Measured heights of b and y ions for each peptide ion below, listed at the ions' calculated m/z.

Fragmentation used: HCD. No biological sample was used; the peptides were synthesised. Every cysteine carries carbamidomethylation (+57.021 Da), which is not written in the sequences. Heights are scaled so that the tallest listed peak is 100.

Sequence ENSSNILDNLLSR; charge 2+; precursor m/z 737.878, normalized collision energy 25
- 175.1190 | 6 (y1+)
- 244.0928 | 11 (b2+)
- 262.1510 | 27 (y2+)
- 331.1248 | 6 (b3+)
- 375.2350 | 16 (y3+)
- 418.1569 | 2 (b4+)
- 488.3191 | 7 (y4+)
- 532.1998 | 5 (b5+)
- 602.3621 | 15 (y5+)
- 616.3357 | 3 (y11++)
- 645.2839 | 12 (b6+)
- 673.3572 | 1 (y12++)
- 717.3890 | 51 (y6+)
- 758.3679 | 3 (b7+)
- 830.4730 | 100 (y7+)
- 873.3948 | 2 (b8+)
- 943.5571 | 25 (y8+)
- 1057.6000 | 17 (y9+)
- 1100.5219 | 2 (b10+)
- 1144.6321 | 12 (y10+)
- 1213.6060 | 2 (b11+)
- 1231.6641 | 15 (y11+)

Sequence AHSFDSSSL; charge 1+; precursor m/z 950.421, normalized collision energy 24
- 209.1033 | 41 (b2+)
- 296.1353 | 29 (b3+)
- 443.2037 | 27 (b4+)
- 558.2307 | 100 (b5+)
- 645.2627 | 62 (b6+)
- 655.2933 | 22 (y6+)
- 732.2947 | 71 (b7+)
- 742.3254 | 87 (y7+)
- 819.3268 | 97 (b8+)
- 879.3843 | 23 (y8+)

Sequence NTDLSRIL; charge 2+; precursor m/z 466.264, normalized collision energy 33
- 132.1019 | 7 (y1+)
- 216.0979 | 26 (b2+)
- 245.1860 | 3 (y2+)
- 301.2052 | 1 (y5++)
- 331.1248 | 7 (b3+)
- 401.2871 | 9 (y3+)
- 488.3191 | 72 (y4+)
- 601.4032 | 77 (y5+)
- 687.3420 | 5 (b6+)
- 716.4301 | 100 (y6+)
- 817.4778 | 12 (y7+)

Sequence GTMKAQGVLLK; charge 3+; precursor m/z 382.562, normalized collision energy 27
- 147.1128 | 35 (y1+)
- 159.0764 | 28 (b2+)
- 187.1441 | 3 (y3++)
- 260.1969 | 24 (y2+)
- 373.2809 | 30 (y3+)
- 418.2119 | 1 (b4+)
- 428.7844 | 54 (y8++)
- 472.3493 | 5 (y4+)
- 489.2490 | 3 (b5+)
- 494.3046 | 100 (y9++)
- 529.3708 | 29 (y5+)
- 544.8284 | 3 (y10++)
- 617.3076 | 3 (b6+)
- 657.4294 | 12 (y6+)
- 674.3290 | 9 (b7+)
- 728.4665 | 75 (y7+)
- 773.3975 | 2 (b8+)
- 856.5615 | 11 (y8+)

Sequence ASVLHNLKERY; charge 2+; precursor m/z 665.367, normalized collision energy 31
- 159.0764 | 12 (b2+)
- 258.1448 | 31 (b3+)
- 338.1823 | 19 (y2+)
- 371.2289 | 8 (b4+)
- 411.7271 | 4 (y6++)
- 467.2249 | 19 (y3+)
- 480.2565 | 100 (y7++)
- 508.2878 | 23 (b5+)
- 536.7985 | 62 (y8++)
- 574.8304 | 19 (b10++)
- 586.3328 | 27 (y9++)
- 595.3198 | 27 (y4+)
- 622.3307 | 15 (b6+)
- 629.8488 | 23 (y10++)
- 708.4039 | 35 (y5+)
- 735.4148 | 8 (b7+)
- 822.4468 | 96 (y6+)
- 959.5057 | 96 (y7+)
- 1072.5898 | 31 (y8+)

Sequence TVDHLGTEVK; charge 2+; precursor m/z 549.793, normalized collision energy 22
- 147.1128 | 14 (y1+)
- 201.1234 | 20 (b2+)
- 246.1812 | 36 (y2+)
- 316.1503 | 7 (b3+)
- 375.2238 | 1 (y3+)
- 392.2216 | 11 (y7++)
- 427.2061 | 1 (b8++)
- 449.7351 | 100 (y8++)
- 453.2092 | 7 (b4+)
- 476.2715 | 2 (y4+)
- 476.7404 | 1 (b9++)
- 499.2693 | 7 (y9++)
- 533.2930 | 22 (y5+)
- 566.2933 | 18 (b5+)
- 623.3148 | 2 (b6+)
- 646.3770 | 12 (y6+)
- 783.4359 | 9 (y7+)
- 853.4050 | 28 (b8+)
- 898.4629 | 32 (y8+)
- 952.4734 | 14 (b9+)

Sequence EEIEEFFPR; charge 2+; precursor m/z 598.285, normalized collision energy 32
- 175.1190 | 9 (y1+)
- 259.0925 | 51 (b2+)
- 272.1717 | 42 (y2+)
- 372.1765 | 10 (b3+)
- 419.2401 | 32 (y3+)
- 566.3085 | 60 (y4+)
- 695.3511 | 67 (y5+)
- 824.3937 | 100 (y6+)
- 937.4778 | 48 (y7+)
- 1066.5204 | 3 (y8+)

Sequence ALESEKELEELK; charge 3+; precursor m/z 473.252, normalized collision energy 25
- 147.1128 | 3 (y1+)
- 185.1284 | 18 (b2+)
- 260.1969 | 6 (y2+)
- 314.1711 | 1 (b3+)
- 389.2395 | 2 (y3+)
- 444.7555 | 2 (y7++)
- 509.2768 | 2 (y8++)
- 518.2820 | 3 (y4+)
- 552.7928 | 23 (y9++)
- 617.3141 | 100 (y10++)
- 631.3661 | 2 (y5+)
- 673.8561 | 17 (y11++)
- 760.4087 | 3 (y6+)
- 888.5037 | 1 (y7+)

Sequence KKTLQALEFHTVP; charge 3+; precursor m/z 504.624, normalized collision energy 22
- 116.0706 | 80 (y1+)
- 129.1022 | 1 (b2++)
- 215.1390 | 5 (y2+)
- 300.1974 | 2 (b5++)
- 335.7159 | 4 (b6++)
- 392.2580 | 11 (b7++)
- 421.7240 | 2 (y7++)
- 456.7793 | 5 (b8++)
- 598.8430 | 7 (b10++)
- 600.3140 | 3 (y5+)
- 649.3668 | 21 (b11++)
- 670.4246 | 4 (b6+)
- 698.9010 | 100 (b12++)
- 729.3566 | 5 (y6+)
- 842.4407 | 3 (y7+)
- 913.4778 | 2 (y8+)

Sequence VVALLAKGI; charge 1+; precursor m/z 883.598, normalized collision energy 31
- 199.1441 | 13 (b2+)
- 270.1812 | 100 (b3+)
- 317.2183 | 63 (y3+)
- 383.2653 | 99 (b4+)
- 388.2554 | 40 (y4+)
- 496.3493 | 45 (b5+)
- 501.3395 | 21 (y5+)
- 567.3865 | 29 (b6+)
- 614.4236 | 11 (y6+)
- 685.4607 | 13 (y7+)
- 695.4814 | 9 (b7+)
- 752.5029 | 30 (b8+)

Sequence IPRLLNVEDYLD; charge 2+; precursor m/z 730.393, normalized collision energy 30
- 134.0448 | 1 (y1+)
- 211.1441 | 1 (b2+)
- 247.1288 | 41 (y2+)
- 354.2318 | 3 (b6++)
- 367.2452 | 4 (b3+)
- 403.7660 | 6 (b7++)
- 410.1922 | 3 (y3+)
- 468.2873 | 9 (b8++)
- 480.3293 | 4 (b4+)
- 525.8007 | 80 (b9++)
- 593.4133 | 7 (b5+)
- 607.3324 | 9 (b10++)
- 707.4563 | 13 (b6+)
- 806.5247 | 15 (b7+)
- 935.5673 | 18 (b8+)
- 1050.5942 | 100 (b9+)
- 1213.6576 | 67 (b10+)
- 1249.6423 | 1 (y10+)
- 1346.6951 | 2 (y11+)

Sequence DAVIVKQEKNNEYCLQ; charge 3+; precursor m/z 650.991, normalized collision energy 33
- 147.0764 | 74 (y1+)
- 187.0713 | 50 (b2+)
- 260.1605 | 18 (y2+)
- 286.1397 | 100 (b3+)
- 399.2238 | 48 (b4+)
- 420.1911 | 4 (y3+)
- 498.2922 | 12 (b5+)
- 620.3383 | 3 (b11++)
- 684.8595 | 11 (b12++)
- 754.4457 | 4 (b7+)
- 766.3912 | 8 (b13++)
- 846.4065 | 8 (b14++)
- 883.4883 | 10 (b8+)

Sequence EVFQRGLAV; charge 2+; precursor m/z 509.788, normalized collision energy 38
- 118.0863 | 33 (y1+)
- 189.1234 | 26 (y2+)
- 229.1183 | 11 (b2+)
- 515.3300 | 16 (y5+)
- 643.3886 | 26 (y6+)
- 660.3464 | 4 (b5+)
- 717.3679 | 11 (b6+)
- 790.4570 | 100 (y7+)
- 830.4519 | 9 (b7+)
- 889.5254 | 3 (y8+)
- 901.4890 | 4 (b8+)